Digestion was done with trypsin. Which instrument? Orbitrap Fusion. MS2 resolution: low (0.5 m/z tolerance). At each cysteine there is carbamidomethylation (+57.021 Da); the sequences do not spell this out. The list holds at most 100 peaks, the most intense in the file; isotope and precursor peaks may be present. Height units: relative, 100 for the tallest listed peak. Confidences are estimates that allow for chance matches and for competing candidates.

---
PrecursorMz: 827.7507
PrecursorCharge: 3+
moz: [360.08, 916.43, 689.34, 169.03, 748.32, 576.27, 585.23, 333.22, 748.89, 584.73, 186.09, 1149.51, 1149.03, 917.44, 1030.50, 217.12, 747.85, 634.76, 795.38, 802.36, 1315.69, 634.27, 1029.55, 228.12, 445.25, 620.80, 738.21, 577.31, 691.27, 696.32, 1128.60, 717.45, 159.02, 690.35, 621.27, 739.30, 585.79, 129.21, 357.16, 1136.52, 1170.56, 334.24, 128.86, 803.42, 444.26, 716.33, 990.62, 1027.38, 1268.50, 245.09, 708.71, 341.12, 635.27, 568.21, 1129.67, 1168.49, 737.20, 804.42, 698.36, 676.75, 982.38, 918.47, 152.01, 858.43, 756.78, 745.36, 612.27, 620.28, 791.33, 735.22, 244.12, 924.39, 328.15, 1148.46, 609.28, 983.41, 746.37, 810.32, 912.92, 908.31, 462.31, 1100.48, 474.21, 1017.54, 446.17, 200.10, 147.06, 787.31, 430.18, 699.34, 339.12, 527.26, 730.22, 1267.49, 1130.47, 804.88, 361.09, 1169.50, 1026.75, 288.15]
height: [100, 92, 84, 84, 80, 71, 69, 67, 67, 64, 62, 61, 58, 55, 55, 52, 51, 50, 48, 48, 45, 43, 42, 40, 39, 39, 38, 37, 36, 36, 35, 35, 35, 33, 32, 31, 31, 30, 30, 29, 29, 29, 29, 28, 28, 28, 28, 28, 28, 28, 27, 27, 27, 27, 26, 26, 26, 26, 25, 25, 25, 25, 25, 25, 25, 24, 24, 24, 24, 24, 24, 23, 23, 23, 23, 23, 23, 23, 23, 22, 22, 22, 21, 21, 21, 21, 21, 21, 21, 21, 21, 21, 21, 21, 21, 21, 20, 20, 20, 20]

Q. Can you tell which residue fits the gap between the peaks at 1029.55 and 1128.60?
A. A residue mass of 99.07, that of valine (V), matches the observed gap of 99.05.

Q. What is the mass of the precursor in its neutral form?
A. The expression (m/z − 1.00728) × 3 evaluates to 2480.230 Da.

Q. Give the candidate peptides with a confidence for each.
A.
#1 GQPFDIKDHEGEVINIINEWK [0.99]

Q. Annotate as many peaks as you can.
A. 916.43 = y7; 689.34 = y5; 169.03 = b2-NH3; 576.27 = y4; 333.22 = y2; 584.73 = b10++; 186.09 = b2; 1149.03 = y19++; 917.44 = y7 isotope; 802.36 = y6; 1029.55 = y8; 1128.60 = y9; 159.02 = immonium W; 690.35 = y5 isotope; 803.42 = y6 isotope; 1129.67 = y9 isotope; 912.92 = y15++; 462.31 = y3; 147.06 = y1; 430.18 = b4; 1026.75 = y17++